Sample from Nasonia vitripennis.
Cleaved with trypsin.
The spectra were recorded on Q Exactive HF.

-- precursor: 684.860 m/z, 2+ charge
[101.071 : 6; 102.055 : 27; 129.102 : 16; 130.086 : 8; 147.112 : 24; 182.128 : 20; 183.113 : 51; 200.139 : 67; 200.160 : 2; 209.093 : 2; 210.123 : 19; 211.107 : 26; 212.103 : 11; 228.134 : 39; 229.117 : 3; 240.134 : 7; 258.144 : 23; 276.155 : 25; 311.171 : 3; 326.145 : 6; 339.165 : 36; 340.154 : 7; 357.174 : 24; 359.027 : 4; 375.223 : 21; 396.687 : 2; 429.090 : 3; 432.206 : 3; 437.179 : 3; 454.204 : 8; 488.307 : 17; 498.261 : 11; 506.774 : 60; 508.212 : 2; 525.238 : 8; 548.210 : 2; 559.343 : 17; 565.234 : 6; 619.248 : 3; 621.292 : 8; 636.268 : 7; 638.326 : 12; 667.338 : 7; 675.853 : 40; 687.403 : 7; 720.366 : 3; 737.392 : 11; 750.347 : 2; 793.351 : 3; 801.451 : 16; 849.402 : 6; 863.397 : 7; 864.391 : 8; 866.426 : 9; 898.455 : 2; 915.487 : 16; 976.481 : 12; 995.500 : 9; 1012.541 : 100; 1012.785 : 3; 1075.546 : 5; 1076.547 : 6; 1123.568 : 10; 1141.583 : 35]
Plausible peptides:
* QVEPNNQALVEK, probability 99%
Modified residues: none
Calculated monoisotopic mass: 1367.7045 Da
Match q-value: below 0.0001
Protein match: hydroxyacylglutathione hydrolase (100118152, A0A7M7G347)
Position in protein: 230-241
Organism: Nasonia vitripennis
Assigned peaks:
[101.071 : 6 a1+; 102.055 : 27 immonium E; 129.102 : 16 y1-H2O+; 130.086 : 8 y1-NH3+; 147.112 : 24 y1+; 182.128 : 20 ?; 183.113 : 51 ?; 200.139 : 67 a2+; 200.160 : 2 ?; 209.093 : 2 ?; 210.123 : 19 b2-H2O+; 211.107 : 26 b2-NH3+; 212.103 : 11 internal-PN; 228.134 : 39 b2+; 229.117 : 3 internal-VE; 240.134 : 7 ?; 258.144 : 23 y2-H2O+; 276.155 : 25 y2+; 311.171 : 3 ?; 326.145 : 6 internal-PNN; 339.165 : 36 b3-H2O+; 340.154 : 7 ?; 357.174 : 24 b3+; 359.027 : 4 ?; 375.223 : 21 y3+; 396.687 : 2 ?; 429.090 : 3 ?; 432.206 : 3 ?; 437.179 : 3 ?; 454.204 : 8 internal-PNNQ; 488.307 : 17 y4+; 498.261 : 11 y9-NH3++; 506.774 : 60 y9++; 508.212 : 2 ?; 525.238 : 8 internal-PNNQA; 548.210 : 2 ?; 559.343 : 17 y5+; 565.234 : 6 ?; 619.248 : 3 ?; 621.292 : 8 ?; 636.268 : 7 ?; 638.326 : 12 internal-PNNQAL; 667.338 : 7 ?; 675.853 : 40 precursor-H2O++; 687.403 : 7 y6+; 720.366 : 3 ?; 737.392 : 11 ?; 750.347 : 2 ?; 793.351 : 3 b7-NH3+; 801.451 : 16 y7+; 849.402 : 6 ?; 863.397 : 7 b8-H2O+; 864.391 : 8 b8-NH3+; 866.426 : 9 ?; 898.455 : 2 y8-NH3+; 915.487 : 16 y8+; 976.481 : 12 b9-H2O+; 995.500 : 9 ?; 1012.541 : 100 y9+; 1012.785 : 3 ?; 1075.546 : 5 b10-H2O+; 1076.547 : 6 b10-H2O+ iso1; 1123.568 : 10 y10-H2O+; 1141.583 : 35 y10+]